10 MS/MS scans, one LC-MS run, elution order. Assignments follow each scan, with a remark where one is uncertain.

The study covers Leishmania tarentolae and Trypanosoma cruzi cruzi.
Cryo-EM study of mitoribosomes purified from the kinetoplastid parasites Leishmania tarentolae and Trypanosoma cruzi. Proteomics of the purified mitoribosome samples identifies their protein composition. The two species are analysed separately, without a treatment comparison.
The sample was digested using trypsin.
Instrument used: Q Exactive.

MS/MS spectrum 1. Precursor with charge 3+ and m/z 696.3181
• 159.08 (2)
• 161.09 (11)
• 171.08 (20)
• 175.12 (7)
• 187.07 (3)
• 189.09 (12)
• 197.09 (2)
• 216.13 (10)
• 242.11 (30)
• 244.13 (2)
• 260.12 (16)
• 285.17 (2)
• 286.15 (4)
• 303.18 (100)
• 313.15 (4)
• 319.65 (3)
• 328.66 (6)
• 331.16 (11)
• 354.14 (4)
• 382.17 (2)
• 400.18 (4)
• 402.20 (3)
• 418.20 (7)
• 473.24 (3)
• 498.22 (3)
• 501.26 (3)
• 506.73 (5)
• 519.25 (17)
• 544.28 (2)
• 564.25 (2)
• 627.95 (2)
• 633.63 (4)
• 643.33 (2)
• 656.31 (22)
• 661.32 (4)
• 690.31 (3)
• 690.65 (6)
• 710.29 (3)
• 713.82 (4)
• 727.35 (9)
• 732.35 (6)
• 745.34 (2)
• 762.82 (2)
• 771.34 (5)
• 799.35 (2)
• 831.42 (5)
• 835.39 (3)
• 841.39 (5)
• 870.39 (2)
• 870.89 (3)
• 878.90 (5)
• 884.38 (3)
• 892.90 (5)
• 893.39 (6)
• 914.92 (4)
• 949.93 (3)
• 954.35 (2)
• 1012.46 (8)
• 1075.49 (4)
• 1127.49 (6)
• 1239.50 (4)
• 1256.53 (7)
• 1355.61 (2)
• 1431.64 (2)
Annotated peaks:
175.12 y1 +R
303.18 y2 +Q
418.20 y3 +D
519.25 y4 +T
656.31 y5 +H
328.66 y5^2+
727.35 y6 +A
841.39 y7 +N
1012.46 y9 +GN
506.73 y9^2+
1127.49 y10 +D
564.25 y10^2+
1256.53 y11 +E
1355.61 y12 +V
713.82 y13^2+ +A
771.34 y14^2+ +D
878.90 y16^2+ +SK
949.93 y18^2+ +AA
633.63 y18^3+
189.09 b2 +ST
260.12 b3 +A
331.16 b4 +A
661.32 b7 +SKD
732.35 b8 +A
831.42 b9 +V
1075.49 b11 +ED
1431.64 b15
892.90 b18^2+ +HTD
285.17 y2-H2O
286.15 y2-NH3
319.65 y5-H2O^2+
498.22 y9-NH3^2+
1239.50 y11-NH3
762.82 y14-NH3^2+
870.39 y16-NH3^2+
171.08 b2-H2O
242.11 b3-H2O
313.15 b4-H2O
400.18 b5-H2O
884.38 b18-NH3^2+
161.09 a2
690.31 p-H2O^3+
690.65 p-NH3^3+
159.08 int(AS)
187.07 int(DA)
216.13 int(SK)
244.13 int(KD)
354.14 int(HTD)
402.20 int(ASKD)
870.89 y16-NH3^2+ isotope
893.39 b18^2+ isotope
Sequences that fit:
1. STAASKDAVEDGNNAHTDQR (prob. 0.99)
Modifications: none | Chemical formula: C81H131N29O36 | Measured neutral mass: 2085.932 Da | Order not shown by the fragments: S1-T2, S5-K6, G12-N13

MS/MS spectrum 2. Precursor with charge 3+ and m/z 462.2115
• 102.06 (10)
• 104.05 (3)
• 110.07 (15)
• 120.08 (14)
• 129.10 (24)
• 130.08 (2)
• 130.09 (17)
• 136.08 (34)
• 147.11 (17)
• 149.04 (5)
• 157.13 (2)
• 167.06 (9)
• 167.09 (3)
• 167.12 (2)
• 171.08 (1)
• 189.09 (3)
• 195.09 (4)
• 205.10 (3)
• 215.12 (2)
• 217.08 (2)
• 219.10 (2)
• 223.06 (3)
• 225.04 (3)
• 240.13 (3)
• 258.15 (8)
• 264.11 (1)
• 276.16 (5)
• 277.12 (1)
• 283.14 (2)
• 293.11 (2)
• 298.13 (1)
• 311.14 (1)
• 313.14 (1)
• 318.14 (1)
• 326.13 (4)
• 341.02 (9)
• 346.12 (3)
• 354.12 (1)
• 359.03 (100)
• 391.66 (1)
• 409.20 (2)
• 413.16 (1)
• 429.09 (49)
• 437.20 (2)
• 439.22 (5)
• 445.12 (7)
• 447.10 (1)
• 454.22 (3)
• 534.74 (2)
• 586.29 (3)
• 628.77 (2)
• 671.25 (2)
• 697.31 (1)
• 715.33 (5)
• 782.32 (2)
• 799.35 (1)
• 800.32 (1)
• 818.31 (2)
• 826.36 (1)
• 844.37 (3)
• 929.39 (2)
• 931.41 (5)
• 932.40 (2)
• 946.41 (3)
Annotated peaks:
147.11 y1 +K
276.16 y2 +E
439.22 y3 +Y
586.29 y4 +F
715.33 y5 +E
844.37 y6 +E
931.41 y7 +S
534.74 y8^2+ +H
628.77 y10^2+ +MG
454.22 b4
799.35 b7 +SEE
946.41 b8 +F
129.10 y1-H2O
130.09 y1-NH3
258.15 y2-H2O
697.31 y5-H2O
826.36 y6-H2O
437.20 b4-NH3
219.10 b4-NH3^2+
391.66 b7-NH3^2+
929.39 b8-NH3
326.13 int(MGH)
346.12 int(SEE)
413.16 int(MGHS)
102.06 imm(E)
104.05 imm(M)
110.07 imm(H)
120.08 imm(F)
136.08 imm(Y)
Sequences that fit:
1. KMGHSEEFYEK (prob. 0.99)
Modifications: none | Chemical formula: C61H89N15O20S | Measured neutral mass: 1383.613 Da | Order not shown by the fragments: M2-G3

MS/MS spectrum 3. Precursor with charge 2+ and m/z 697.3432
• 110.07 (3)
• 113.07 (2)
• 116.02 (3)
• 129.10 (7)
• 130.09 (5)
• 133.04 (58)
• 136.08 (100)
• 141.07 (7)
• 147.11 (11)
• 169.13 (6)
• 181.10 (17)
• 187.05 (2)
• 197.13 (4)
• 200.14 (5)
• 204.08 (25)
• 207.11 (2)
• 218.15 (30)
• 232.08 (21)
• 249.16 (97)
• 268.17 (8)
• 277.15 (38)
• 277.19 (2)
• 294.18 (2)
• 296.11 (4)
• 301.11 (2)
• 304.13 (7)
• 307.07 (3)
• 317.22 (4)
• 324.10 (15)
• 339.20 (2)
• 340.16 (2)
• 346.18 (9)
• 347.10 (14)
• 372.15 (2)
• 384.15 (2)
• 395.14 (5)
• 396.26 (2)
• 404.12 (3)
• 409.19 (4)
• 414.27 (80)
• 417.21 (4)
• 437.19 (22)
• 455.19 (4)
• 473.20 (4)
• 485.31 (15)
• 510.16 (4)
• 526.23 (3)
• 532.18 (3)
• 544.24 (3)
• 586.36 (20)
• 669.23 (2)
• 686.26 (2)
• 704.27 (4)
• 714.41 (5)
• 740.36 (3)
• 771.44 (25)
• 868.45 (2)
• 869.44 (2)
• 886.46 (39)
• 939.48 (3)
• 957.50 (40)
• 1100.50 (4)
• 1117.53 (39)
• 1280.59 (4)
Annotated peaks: no assignments
Sequences that fit: unassigned
Measured neutral mass: 1392.672 Da

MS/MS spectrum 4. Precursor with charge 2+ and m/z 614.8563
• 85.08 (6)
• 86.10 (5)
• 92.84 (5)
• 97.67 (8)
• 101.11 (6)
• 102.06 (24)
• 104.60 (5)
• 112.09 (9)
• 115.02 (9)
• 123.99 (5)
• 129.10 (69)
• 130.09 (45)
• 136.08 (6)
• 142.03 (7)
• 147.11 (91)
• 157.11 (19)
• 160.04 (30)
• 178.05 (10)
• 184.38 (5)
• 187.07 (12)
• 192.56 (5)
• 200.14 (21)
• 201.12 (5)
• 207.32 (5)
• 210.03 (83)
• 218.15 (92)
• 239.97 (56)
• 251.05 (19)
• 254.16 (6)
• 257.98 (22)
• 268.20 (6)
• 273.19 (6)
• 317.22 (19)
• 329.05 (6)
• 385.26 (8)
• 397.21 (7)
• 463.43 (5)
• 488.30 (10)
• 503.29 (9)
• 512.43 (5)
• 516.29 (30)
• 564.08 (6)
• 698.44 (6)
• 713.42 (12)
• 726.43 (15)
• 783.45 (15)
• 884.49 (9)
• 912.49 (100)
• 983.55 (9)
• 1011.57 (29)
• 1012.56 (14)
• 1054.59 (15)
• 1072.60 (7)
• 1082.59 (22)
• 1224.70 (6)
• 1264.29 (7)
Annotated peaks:
147.11 y1 +K
218.15 y2 +A
317.22 y3 +V
503.29 y5 +GE
713.42 y7 +PL
1072.60 y10 +PYV
254.16 b2 +RP
516.29 b4 +YV
726.43 b6 +PL
783.45 b7 +G
912.49 b8 +E
1011.57 b9 +V
1082.59 b10 +A
129.10 y1-H2O
130.09 y1-NH3
200.14 y2-H2O
201.12 y2-NH3
1054.59 y10-H2O
488.30 a4
187.07 int(GE)
397.21 int(PLGE)
86.10 imm(L/I)
101.11 imm(K)
102.06 imm(E)
112.09 imm(R-NH3)
136.08 imm(Y)
Sequences that fit:
1. RPYVPLGEVAK (prob. 0.99)
Modifications: none | Chemical formula: C57H93N15O15 | Measured neutral mass: 1227.698 Da | Order not shown by the fragments: Y3-V4, P5-L6

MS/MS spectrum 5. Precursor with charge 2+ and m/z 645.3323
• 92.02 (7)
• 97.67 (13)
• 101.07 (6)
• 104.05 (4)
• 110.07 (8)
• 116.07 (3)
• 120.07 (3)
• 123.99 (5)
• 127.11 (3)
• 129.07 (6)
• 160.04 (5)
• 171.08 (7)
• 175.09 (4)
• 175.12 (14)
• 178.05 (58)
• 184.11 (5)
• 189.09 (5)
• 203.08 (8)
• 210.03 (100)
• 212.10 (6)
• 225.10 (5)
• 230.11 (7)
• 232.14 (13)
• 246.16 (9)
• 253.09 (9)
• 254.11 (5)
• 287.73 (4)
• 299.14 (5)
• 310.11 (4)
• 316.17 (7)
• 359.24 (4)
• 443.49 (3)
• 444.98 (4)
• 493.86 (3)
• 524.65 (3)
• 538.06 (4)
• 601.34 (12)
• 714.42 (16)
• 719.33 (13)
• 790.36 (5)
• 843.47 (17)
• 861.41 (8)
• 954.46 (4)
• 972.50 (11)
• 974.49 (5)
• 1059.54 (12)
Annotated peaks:
175.12 y1 +R
246.16 y2 +A
359.24 y3 +L
601.34 y5 +NQ
714.42 y6 +I
843.47 y7 +E
972.50 y8 +E
1059.54 y9 +S
129.07 b2 +GA
230.11 b3 +T
212.10 b3-H2O
299.14 b4-H2O
101.07 a2
Sequences that fit:
1. GATSEEINQLAR via the M+1 peak (prob. 0.90)
Modifications: none | Chemical formula: C52H89N17O21 | Measured neutral mass: 1288.650 Da (M+1 peak) | Order not shown by the fragments: G1-A2, N8-Q9

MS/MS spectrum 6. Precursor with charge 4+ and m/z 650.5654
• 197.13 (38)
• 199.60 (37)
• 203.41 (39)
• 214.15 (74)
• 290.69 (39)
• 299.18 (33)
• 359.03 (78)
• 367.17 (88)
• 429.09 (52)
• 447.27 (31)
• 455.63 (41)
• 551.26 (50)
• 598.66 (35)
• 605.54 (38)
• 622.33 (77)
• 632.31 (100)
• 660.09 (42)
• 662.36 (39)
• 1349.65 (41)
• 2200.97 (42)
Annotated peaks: no assignments
Sequences that fit: none found
Measured neutral mass: 2598.232 Da

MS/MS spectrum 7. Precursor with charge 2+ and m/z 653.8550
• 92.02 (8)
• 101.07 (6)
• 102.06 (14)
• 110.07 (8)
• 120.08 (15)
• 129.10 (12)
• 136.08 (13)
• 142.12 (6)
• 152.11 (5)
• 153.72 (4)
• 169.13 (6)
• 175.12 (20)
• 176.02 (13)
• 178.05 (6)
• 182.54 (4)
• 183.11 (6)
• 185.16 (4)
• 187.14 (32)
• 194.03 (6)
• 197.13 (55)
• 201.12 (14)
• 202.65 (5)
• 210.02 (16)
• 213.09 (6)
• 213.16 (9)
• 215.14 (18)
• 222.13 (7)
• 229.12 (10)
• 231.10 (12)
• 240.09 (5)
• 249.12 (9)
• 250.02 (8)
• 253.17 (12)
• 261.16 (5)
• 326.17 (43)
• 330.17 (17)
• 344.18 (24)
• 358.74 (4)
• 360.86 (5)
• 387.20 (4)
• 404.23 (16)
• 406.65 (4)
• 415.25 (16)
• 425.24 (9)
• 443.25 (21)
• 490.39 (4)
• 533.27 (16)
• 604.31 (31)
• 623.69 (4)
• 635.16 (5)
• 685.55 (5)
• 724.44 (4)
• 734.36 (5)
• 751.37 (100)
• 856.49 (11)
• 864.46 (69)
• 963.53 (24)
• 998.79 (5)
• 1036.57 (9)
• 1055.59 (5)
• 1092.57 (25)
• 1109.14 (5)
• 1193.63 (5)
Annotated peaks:
175.12 y1 +R
404.23 y3 +TQ
533.27 y4 +E
604.31 y5 +A
751.37 y6 +F
864.46 y7 +I
963.53 y8 +V
1092.57 y9 +E
1193.63 y10 +T
215.14 b2 +LT
344.18 b3 +E
443.25 b4 +V
387.20 y3-NH3
734.36 y6-NH3
197.13 b2-H2O
326.17 b3-H2O
425.24 b4-H2O
187.14 a2
415.25 a4
185.16 int(VI-CO)
201.12 int(EV-CO)
213.09 int(TE-H2O)
213.16 int(VI)
229.12 int(EV)
231.10 int(TE)
261.16 int(IF)
330.17 int(TEV)
101.07 imm(Q)
102.06 imm(E)
120.08 imm(F)
Sequences that fit:
1. LTEVIFAETQR (prob. 0.99)
Modifications: none | Chemical formula: C58H95N15O19 | Measured neutral mass: 1305.695 Da | Order not shown by the fragments: T9-Q10

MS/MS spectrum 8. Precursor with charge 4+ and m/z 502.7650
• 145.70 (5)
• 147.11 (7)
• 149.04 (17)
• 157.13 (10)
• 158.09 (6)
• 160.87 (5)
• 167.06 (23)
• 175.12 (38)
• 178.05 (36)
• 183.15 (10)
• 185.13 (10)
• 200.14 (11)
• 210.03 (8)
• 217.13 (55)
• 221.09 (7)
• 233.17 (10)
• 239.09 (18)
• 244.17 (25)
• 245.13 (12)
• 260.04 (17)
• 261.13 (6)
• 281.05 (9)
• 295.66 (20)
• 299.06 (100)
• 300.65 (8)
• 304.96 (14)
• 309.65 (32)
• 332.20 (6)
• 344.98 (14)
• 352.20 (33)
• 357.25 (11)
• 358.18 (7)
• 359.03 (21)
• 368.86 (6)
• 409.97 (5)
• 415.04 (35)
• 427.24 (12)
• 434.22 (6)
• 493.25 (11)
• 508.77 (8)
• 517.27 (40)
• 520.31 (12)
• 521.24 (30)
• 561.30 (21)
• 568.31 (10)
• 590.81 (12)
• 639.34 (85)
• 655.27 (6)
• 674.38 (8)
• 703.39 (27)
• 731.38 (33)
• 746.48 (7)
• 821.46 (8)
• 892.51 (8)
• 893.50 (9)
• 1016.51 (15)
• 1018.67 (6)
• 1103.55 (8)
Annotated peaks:
175.12 y1 +R
517.27 y8^2+
590.81 y9^2+ +F
639.34 y10^2+ +P
434.22 b3 +YNR
521.24 b4 +S
261.13 b4^2+
309.65 b5^2+ +P
731.38 b6 +L
158.09 y1-NH3
1016.51 y8-NH3
508.77 y8-NH3^2+
300.65 b5-H2O^2+
493.25 a4
703.39 a6
358.18 int(NRS)
Sequences that fit:
1. YNRSPLPFPAREIYER (prob. 0.90)
Modifications: none | Chemical formula: C92H138N26O25 | Measured neutral mass: 2007.031 Da | Order not shown by the fragments: Y1-R3, P9-E15

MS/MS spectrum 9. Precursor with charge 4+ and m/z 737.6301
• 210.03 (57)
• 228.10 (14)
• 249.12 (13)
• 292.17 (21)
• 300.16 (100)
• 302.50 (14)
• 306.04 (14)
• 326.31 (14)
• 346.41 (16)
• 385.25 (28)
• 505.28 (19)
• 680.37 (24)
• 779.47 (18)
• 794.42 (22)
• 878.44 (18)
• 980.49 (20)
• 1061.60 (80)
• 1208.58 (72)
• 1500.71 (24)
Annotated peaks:
680.37 y5
794.42 y6 +N
980.49 y7 +W
1208.58 y9 +PM
1500.71 y11 +YE
292.17 b2 +YK
Sequences that fit:
1. YKGVPRPAITNLHYEPMWNQTLYR (prob. 0.90)
Modifications: none | Chemical formula: C136H203N37O35S | Measured neutral mass: 2946.491 Da | Order not shown by the fragments: Y1-K2, G3-H13, Y14-E15, P16-M17, Q20-R24

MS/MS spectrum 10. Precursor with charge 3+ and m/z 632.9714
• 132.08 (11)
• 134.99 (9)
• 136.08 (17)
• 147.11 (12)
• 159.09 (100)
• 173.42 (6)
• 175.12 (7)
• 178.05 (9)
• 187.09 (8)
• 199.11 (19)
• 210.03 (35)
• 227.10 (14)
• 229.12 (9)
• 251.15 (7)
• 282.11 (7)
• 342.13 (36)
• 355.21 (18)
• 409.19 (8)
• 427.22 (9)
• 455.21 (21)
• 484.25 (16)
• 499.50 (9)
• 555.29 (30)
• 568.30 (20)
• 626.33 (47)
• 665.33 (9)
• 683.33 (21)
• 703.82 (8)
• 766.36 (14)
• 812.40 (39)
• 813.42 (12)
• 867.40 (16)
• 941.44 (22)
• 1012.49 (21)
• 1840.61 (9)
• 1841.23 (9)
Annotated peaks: no assignments
Sequences that fit: unknown
Measured neutral mass: 1895.892 Da